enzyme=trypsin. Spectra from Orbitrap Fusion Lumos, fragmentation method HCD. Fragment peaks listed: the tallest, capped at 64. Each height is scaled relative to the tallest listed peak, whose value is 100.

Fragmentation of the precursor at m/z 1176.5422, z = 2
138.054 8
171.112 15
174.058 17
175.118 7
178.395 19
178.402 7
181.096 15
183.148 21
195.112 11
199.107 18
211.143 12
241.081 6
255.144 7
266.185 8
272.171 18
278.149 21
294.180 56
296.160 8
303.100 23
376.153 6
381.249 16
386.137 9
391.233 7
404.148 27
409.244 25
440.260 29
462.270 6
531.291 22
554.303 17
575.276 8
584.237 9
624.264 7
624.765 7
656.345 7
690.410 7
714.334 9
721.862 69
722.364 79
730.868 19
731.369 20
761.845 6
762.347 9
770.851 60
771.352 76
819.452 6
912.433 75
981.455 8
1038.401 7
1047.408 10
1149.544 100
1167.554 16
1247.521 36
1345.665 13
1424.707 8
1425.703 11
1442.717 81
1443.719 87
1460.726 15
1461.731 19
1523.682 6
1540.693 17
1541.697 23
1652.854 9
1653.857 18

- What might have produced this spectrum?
  (+42.01)-METPTPLPPVPAS(+79.97)PTC(+57.02)NPAPR
Conf.: 0.99
Could also be: none

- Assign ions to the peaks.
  [(1149.54, "y_11-H3PO4"), (1443.72, "y_14-H3PO4 iso1"), (1442.72, "y_14-H3PO4"), (722.36, "y_14-H3PO4++ iso1"), (771.35, "y_14++ iso1"), (912.43, "y_8"), (721.86, "y_14-H3PO4++"), (770.85, "y_14++"), (294.18, "int(PPV)"), (1247.52, "y_11"), (440.26, "y_4"), (404.15, "b_3"), (409.24, "int(PTPL)"), (1541.70, "y_14 iso1"), (303.10, "b_2"), (183.15, "int(PL-CO)"), (278.15, "int(PTP-H2O)"), (272.17, "y_2"), (199.11, "int(TP)"), (1540.69, "y_14"), (174.06, "b_1"), (554.30, "y_5"), (181.10, "int(TP-H2O)"), (171.11, "int(TP-CO)"), (1345.67, "y_13-H3PO4"), (211.14, "int(PL)"), (195.11, "int(PP)"), (584.24, "b_5-H2O"), (386.14, "b_3-H2O"), (714.33, "y_6"), (1652.85, "y_16-H3PO4"), (762.35, "y_14-H2O++ iso1"), (575.28, "y_11-H3PO4++"), (981.46, "y_9-H3PO4"), (296.16, "int(PTP)"), (175.12, "y_1"), (391.23, "int(PPVP)"), (624.77, "y_11++ iso1"), (255.14, "y_2-NH3"), (624.26, "y_11++"), (761.85, "y_14-H2O++"), (462.27, "int(PPVPA)"), (376.15, "a_3")]